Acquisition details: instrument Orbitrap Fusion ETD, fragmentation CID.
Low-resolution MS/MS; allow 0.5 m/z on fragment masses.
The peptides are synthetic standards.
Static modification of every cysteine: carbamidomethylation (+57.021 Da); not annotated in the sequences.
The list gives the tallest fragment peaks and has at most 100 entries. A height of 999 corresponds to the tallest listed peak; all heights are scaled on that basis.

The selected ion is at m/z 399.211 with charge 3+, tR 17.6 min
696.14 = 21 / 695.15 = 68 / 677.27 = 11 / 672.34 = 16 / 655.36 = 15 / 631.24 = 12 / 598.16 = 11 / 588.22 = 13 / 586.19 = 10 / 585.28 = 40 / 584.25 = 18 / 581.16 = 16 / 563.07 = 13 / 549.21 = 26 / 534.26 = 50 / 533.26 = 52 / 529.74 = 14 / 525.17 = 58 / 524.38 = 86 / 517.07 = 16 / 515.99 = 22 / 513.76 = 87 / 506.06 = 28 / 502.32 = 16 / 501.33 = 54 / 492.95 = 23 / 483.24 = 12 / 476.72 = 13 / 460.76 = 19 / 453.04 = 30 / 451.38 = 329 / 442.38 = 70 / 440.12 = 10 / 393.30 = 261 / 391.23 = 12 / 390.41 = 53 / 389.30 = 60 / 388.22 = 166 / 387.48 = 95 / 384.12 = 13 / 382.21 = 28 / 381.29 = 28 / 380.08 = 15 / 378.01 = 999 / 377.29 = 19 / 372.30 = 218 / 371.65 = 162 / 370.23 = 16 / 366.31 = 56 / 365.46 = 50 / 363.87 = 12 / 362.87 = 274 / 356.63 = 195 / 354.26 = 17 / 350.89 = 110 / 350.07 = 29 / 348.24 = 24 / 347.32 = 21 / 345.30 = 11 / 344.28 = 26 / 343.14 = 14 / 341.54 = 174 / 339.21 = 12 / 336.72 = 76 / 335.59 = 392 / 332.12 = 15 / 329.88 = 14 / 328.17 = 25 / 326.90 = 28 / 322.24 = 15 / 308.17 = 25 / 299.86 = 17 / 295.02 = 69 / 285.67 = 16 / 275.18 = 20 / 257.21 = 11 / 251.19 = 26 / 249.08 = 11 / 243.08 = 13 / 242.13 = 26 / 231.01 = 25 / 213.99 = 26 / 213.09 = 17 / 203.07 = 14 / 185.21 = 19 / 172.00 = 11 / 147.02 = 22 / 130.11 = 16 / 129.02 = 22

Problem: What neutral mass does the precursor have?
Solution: 1194.611 Da, from (m/z − 1.00728) × 3.

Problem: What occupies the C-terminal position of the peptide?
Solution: Lysine, symbol K.

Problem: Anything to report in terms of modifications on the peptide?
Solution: Yes, it is modified: oxidation on M1 and oxidation on M2.

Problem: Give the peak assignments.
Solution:
y1 +K: 147.02
y2 +K: 275.18
y3 +L: 388.22
y4 +I: 501.33
y5++ +N: 308.17
y7++ +AG: 372.30
y9++ +TG: 451.38
b2 +M[Oxidation]M[Oxidation]: 295.02
b4 +TG: 453.04
b7 +AGN: 695.15
b3-H2O: 378.01
precursor-H2O+++: 393.30
y3 isotope: 389.30
y4 isotope: 502.32
b7 isotope: 696.14

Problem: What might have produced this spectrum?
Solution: M[Oxidation]M[Oxidation]TGAGNILKK
Confidence in the match: 99%

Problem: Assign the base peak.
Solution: The peak at m/z 378.01 comes from b3-H2O, that is, the first 3 residues (MMT), charge 1+ after loss of water.

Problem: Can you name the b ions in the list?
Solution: b2, b4 and b7.